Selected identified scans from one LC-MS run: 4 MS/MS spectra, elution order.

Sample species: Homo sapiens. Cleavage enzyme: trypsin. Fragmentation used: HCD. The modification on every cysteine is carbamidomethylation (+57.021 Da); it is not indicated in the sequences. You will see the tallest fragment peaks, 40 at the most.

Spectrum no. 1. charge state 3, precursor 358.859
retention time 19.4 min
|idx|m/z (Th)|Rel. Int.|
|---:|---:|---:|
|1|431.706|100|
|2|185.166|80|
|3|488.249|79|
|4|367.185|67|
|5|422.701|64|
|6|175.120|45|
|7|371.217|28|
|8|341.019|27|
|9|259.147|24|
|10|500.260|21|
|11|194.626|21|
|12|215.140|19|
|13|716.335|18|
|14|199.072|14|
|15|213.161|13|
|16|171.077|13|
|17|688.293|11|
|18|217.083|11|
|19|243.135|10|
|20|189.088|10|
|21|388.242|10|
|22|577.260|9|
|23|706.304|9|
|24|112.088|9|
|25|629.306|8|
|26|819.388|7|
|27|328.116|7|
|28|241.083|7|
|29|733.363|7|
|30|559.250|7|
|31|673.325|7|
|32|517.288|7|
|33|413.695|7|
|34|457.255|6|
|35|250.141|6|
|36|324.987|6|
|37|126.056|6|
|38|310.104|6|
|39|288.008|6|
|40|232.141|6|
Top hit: VLESEEGRR
P(correct): 99%
Explained peaks:
175.120: y1
388.242: y3
194.626: y3++
517.288: y4
259.147: y4++
733.363: y6
367.185: y6++
431.706: y7++
488.249: y8++
213.161: b2
371.217: y3-NH3
500.260: y4-NH3
250.141: y4-H2O++
629.306: y5-NH3
716.335: y6-NH3
422.701: y7-H2O++
185.166: a2
189.088: internal ES-CO
199.072: internal ES-H2O
215.140: internal LE-CO
217.083: internal ES
243.135: internal LE
112.088: imm R-NH3

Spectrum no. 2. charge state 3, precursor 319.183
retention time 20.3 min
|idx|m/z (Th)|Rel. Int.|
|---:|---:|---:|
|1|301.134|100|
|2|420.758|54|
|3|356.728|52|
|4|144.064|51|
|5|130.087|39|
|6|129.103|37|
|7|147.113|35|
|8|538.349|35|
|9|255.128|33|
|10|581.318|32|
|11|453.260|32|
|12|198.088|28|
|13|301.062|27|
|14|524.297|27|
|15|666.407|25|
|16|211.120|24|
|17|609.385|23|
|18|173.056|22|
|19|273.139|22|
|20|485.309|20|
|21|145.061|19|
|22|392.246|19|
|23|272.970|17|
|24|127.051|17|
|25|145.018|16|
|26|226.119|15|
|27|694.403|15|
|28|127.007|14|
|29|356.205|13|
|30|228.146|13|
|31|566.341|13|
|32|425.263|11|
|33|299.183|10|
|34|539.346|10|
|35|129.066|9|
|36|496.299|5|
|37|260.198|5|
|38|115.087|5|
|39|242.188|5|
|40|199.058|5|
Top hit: N(deam)GAARPQIK
P(correct): 99%
Explained peaks:
147.113: y1
260.198: y2
485.309: y4
356.728: y6++
392.246: y7++
420.758: y8++
173.056: b2
129.103: y1-H2O
130.087: y1-NH3
242.188: y2-H2O
145.061: a2
299.183: internal AAR
356.205: internal GAAR
453.260: internal ARPQ

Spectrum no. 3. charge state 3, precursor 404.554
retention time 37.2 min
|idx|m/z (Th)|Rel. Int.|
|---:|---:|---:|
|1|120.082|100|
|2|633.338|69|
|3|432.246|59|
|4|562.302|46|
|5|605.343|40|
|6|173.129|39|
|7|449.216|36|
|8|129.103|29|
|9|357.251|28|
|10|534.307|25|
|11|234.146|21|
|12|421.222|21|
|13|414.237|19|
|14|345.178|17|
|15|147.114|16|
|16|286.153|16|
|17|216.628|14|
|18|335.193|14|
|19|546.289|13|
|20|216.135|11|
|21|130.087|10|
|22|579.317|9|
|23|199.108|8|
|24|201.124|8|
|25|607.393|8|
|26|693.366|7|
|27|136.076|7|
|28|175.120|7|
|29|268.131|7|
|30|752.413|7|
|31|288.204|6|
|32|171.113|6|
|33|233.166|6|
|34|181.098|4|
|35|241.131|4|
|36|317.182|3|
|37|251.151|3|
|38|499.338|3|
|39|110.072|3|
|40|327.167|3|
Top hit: REYLAFPTSK
P(correct): 99%
Explained peaks:
147.114: y1
234.146: y2
335.193: y3
432.246: y4
216.628: y4++
579.317: y5
286.153: b2
449.216: b3
562.302: b4
633.338: b5
129.103: y1-H2O
130.087: y1-NH3
216.135: y2-H2O
317.182: y3-H2O
414.237: y4-H2O
421.222: a3
534.307: a4
605.343: a5
171.113: internal PT-CO
181.098: internal PT-H2O
199.108: internal PT
120.082: imm F
136.076: imm Y

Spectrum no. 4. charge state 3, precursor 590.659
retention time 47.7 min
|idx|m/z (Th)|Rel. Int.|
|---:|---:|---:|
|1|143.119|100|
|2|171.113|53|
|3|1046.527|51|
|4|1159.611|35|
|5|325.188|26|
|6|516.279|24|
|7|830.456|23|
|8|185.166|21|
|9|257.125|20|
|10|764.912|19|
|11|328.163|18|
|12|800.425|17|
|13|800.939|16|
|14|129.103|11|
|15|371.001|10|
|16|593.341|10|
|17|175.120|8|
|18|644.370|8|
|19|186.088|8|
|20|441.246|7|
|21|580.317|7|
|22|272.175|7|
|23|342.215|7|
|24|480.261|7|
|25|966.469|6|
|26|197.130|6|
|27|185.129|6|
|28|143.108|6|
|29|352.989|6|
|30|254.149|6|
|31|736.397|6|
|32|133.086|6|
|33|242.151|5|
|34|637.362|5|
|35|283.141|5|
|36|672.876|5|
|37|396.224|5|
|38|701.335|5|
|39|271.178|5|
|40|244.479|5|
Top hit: GLAGGAALLSEWKGTGPGK
P(correct): 90%
Explained peaks:
516.279: y6
644.370: y7
830.456: y8
1046.527: y10
1159.611: y11
580.317: y11++
736.397: y15++
764.912: y16++
800.425: y17++
171.113: b2
242.151: b3
129.103: y1-H2O
441.246: y5-H2O
480.261: b7-H2O
593.341: b8-H2O
143.119: a2
185.129: internal LA
186.088: internal AGG
257.125: internal AGGA